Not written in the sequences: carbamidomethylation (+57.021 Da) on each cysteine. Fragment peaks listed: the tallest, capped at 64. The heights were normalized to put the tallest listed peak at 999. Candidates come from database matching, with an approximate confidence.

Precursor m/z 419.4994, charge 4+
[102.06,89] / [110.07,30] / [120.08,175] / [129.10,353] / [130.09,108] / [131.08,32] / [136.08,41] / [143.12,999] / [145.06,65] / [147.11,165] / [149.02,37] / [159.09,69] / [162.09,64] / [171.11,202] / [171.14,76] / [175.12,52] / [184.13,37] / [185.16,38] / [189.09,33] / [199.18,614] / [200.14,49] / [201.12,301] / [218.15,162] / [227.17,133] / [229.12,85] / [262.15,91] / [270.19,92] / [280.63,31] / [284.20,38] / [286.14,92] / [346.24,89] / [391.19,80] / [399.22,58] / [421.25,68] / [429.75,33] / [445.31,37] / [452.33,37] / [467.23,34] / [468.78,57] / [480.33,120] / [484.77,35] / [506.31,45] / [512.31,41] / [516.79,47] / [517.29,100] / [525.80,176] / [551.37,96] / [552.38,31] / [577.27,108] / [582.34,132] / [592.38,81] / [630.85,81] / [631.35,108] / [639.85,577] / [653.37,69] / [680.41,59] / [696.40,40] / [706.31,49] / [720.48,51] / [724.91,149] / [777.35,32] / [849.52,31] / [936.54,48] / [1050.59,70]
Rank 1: IIGIDINSEKFVKAK
Confidence: confident, 99%
Modified residues: none; Calculated mass: 1673.9716 Da; From protein: All-trans-retinol dehydrogenase [NAD(+)] ADH4 (ADH4, P08319); Location: 225-239; Protein's organism: Homo sapiens; Order not fixed by the main ion series: none
Peak identities: E immonium at 102.06 | F immonium at 120.08 | y1-H2O at 129.10 | y1-NH3 at 130.09 | IG-CO internal at 143.12 | y1 at 147.11 | IG internal at 171.11 | a2 at 199.18 | y2-H2O at 200.14 | y2-NH3 at 201.12 | y2 at 218.15 | b2 at 227.17 | ID internal at 229.12 | b3 at 284.20 | GID internal at 286.14 | y3 at 346.24 | IGID internal at 399.22 | y4 at 445.31 | y8(2+) at 468.78 | b5 at 512.31 | y9-H2O(2+) at 516.79 | y9-NH3(2+) at 517.29 | y9(2+) at 525.80 | y10(2+) at 582.34 | y5 at 592.38 | y11-H2O(2+) at 630.85 | y11-NH3(2+) at 631.35 | y11(2+) at 639.85 | y12(2+) at 696.40 | y6 at 720.48 | y13(2+) at 724.91 | y7 at 849.52 | y8 at 936.54 | y9 at 1050.59

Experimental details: The material is from Homo sapiens. The proteins underwent trypsin digestion. How were the ions fragmented? By HCD.